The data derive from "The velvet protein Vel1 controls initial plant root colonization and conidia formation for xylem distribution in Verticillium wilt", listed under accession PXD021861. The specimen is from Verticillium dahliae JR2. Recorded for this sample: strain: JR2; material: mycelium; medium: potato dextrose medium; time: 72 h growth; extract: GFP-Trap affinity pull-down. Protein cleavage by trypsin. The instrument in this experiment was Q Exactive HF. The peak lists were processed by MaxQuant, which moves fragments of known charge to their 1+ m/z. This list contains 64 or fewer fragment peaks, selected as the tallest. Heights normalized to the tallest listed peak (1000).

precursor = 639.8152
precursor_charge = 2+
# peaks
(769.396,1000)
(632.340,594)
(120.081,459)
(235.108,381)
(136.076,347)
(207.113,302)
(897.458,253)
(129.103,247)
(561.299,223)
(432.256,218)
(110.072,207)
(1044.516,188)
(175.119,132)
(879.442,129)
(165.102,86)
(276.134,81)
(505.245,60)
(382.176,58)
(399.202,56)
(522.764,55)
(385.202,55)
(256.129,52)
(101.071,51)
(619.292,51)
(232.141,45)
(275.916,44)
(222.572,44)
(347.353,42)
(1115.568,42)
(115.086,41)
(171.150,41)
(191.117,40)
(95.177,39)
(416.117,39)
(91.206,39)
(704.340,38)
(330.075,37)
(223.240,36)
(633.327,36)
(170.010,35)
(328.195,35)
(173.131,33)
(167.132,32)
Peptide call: YAFQHAESIGR (prob. 0.99)
Modified residues: none
Elemental formula: C57H83N17O17
Intensity explained: 81%
Annotated peaks:
101.071	Q immonium
110.072	H immonium
120.081	F immonium
136.076	Y immonium
175.119	y1
207.113	a2
232.141	y2
235.108	b2
276.134	internal-FQ
328.195	y3-NH3
382.176	b3
385.202	y7^2
432.256	y4
522.764	y9^2
561.299	y5
632.340	y6
769.396	y7
879.442	y8-H2O
897.458	y8
1044.516	y9
1115.568	y10